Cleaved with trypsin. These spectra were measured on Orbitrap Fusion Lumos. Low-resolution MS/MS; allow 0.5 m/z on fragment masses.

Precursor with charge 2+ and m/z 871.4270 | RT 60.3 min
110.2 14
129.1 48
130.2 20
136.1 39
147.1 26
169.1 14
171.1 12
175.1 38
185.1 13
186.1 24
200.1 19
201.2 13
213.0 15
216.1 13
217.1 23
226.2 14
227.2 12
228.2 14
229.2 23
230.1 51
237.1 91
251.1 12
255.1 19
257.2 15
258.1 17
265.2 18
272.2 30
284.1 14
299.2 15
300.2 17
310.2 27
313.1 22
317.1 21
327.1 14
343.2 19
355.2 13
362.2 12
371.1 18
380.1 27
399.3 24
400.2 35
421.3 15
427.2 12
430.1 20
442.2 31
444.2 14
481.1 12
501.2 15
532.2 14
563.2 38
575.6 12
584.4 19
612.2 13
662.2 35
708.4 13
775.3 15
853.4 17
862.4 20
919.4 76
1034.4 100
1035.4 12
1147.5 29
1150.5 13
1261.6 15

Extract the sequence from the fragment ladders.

The neutral mass calculated from the precursor m/z 871.4270 and charge 2+ is 1740.839 Da.

y ladder, read from the C-terminal end, beginning with water plus a proton (19.018):
y1 175.1: +156.1 = R
y2 272.2: +97.1 = P
y3 343.2: +71.0 = A
y4 400.2: +57.0 = G
y5 563.2: +163.0 = Y
y6 662.2: +99.0 = V
y7 775.3: +113.1 = L/I
y9 919.4: +144.1 = a gap, perhaps G + S
y10 1034.4: +115.0 = D
y11 1147.5: +113.1 = L/I
y12 1261.6: +114.1 = N
MH+ minus the last y ion: 480.2 = a gap of unknown composition

b ions read from the N-terminal end; the starting point is a proton (1.007):
b2 265.2: +264.2 = a gap, perhaps T + Y
b3 380.1: +114.9 = D
b4 481.1: +101.0 = T
b6 708.4: +227.3 = a gap, perhaps A + R, or K/Q + V, or L/I + N

So far the sequence reads <gap 264.2>DTNLD<gap 144.1>LVYGAPR, with masses in place of the unread parts. L = Leu or Ile.

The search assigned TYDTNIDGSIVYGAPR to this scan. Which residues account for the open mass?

- TY: calculated 264.111, observed 264.2
- GS: calculated 144.053, observed 144.1
The peptide's calculated mass is 1740.832 Da.

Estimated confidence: 0.99
Ions assigned:
1034.4,y10
237.1,a2
919.4,y9
136.1,Imm-Y
563.2,y5
175.1,y1
400.2,y4
662.2,y6
272.2,y2
1147.5,y11
380.1,b3
343.2,y3
255.1,y2-NH3
265.2,b2
1261.6,y12
775.3,y7
708.4,b6
481.1,b4
1035.4,y10 13C